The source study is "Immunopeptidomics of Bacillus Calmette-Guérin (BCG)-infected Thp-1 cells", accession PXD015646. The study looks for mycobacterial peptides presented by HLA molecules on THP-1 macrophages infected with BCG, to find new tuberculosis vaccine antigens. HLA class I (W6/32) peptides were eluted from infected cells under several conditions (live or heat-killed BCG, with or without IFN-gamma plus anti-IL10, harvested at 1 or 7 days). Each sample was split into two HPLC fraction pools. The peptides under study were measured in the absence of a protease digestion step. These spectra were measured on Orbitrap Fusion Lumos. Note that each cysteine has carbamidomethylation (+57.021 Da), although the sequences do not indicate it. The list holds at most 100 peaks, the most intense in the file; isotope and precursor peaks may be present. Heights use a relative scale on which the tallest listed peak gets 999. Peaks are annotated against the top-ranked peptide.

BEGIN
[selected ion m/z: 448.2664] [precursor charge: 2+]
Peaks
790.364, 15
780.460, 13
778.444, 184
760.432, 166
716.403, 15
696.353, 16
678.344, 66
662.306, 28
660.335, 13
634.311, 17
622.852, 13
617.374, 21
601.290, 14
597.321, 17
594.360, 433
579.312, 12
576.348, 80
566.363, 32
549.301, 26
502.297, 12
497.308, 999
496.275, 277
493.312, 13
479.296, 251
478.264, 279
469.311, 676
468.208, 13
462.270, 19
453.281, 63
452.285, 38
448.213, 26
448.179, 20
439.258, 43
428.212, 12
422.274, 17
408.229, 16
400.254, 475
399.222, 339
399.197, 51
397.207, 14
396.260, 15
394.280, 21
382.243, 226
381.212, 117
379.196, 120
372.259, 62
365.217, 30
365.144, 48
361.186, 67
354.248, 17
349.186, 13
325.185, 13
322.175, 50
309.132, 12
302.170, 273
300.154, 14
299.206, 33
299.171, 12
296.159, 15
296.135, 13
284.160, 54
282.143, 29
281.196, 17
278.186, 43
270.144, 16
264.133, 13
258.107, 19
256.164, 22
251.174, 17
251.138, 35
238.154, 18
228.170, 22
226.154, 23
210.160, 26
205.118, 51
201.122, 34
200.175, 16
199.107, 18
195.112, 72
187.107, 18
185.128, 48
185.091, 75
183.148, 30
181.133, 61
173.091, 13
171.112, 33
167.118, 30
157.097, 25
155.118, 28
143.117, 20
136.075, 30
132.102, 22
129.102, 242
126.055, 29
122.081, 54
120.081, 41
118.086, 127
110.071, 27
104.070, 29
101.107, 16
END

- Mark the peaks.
  118.086  y1 +V
205.118  y2 +S
302.170  y3 +P
399.222  y4 +P
496.275  y5 +P
597.321  y6 +T
228.170  b2 +KV
299.206  b3 +A
400.254  b4 +T
497.308  b5 +P
594.360  b6 +P
778.444  b8 +PS
187.107  y2-H2O
284.160  y3-H2O
381.212  y4-H2O
478.264  y5-H2O
579.312  y6-H2O
210.160  b2-H2O
281.196  b3-H2O
382.243  b4-H2O
479.296  b5-H2O
576.348  b6-H2O
760.432  b8-H2O
101.107  a1
200.175  a2
372.259  a4
469.311  a5
566.363  a6
439.258  precursor-H2O²⁺
143.117  int VA-CO
157.097  int PS-CO
167.118  int PP-CO
171.112  int VA
173.091  int AT
185.091  int PS
195.112  int PP
199.107  int TP
264.133  int PPS-H2O
270.144  int ATP
282.143  int PPS
296.159  int TPP
379.196  int PPPS

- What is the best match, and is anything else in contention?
  1. KVATPPPSV [0.99]

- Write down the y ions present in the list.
  y1, y2, y3, y4, y5 and y6.

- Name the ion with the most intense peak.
  For m/z 497.308, the assignment is b5: the first 5 residues (KVATP), charge 1+.

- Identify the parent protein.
  Tensin-3 (TNS3, Q68CZ2, Homo sapiens), residues 1211 to 1219.